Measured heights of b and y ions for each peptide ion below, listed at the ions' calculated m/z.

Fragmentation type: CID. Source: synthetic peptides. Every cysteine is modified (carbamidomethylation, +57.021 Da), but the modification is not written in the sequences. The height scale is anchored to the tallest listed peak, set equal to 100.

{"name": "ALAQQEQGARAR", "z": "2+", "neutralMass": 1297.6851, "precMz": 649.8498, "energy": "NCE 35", "productMz": [185.128,246.156,256.166,329.691,384.224,394.212,402.257,458.241,473.294,512.283,522.271,527.275,530.316,557.789,614.331,641.325,658.374,769.384,787.417,826.405,897.442,915.476,1043.534,1053.544,1114.571,1124.581], "RelativeIntensity": [1,8,3,2,4,1,2,3,2,5,4,3,9,11,3,100,15,5,5,1,3,4,1,10,2,15], "annotation": ["b2","y2","b3","y6^2","b4","y7^2","y3","y8^2","y4","b5","y9^2","b10^2","y5","y10^2","y11^2","b6","y6","b7","y7","b8","b9","y8","y9","b10","y10","b11"]}

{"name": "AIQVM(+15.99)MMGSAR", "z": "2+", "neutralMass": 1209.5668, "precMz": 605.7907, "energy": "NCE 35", "productMz": [175.119,185.128,246.156,261.129,313.187,333.188,390.210,400.167,412.255,449.701,513.730,521.250,559.291,570.272,652.291,690.331,799.326,821.372,878.393,898.394,965.425,1026.453,1036.462], "RelativeIntensity": [2,5,9,1,25,19,24,4,18,1,100,21,2,15,16,14,59,19,22,51,50,15,5], "annotation": ["y1","b2","y2","y5^2","b3","y3","y4","y7^2","b4","y8^2","y9^2","y5","b5","y10^2","y6","b6","y7","b7","b8","y8","b9","y9","b10"]}

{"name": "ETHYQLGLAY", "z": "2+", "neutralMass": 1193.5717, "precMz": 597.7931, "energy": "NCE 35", "productMz": [182.081,231.098,253.118,330.143,366.202,368.156,415.196,423.224,471.738,482.748,507.256,531.220,533.272,536.308,659.278,664.366,772.362,827.430,829.384,942.468,964.489,1013.505], "RelativeIntensity": [14,1,26,3,1,1,2,4,9,1,100,3,3,6,5,1,8,1,4,38,1,37], "annotation": ["y1","b2","y2","b5^2","y3","b3","b7^2","y4","b8^2","y8^2","b9^2","b4","y9^2","y5","b5","y6","b6","y7","b7","b8","y8","b9"]}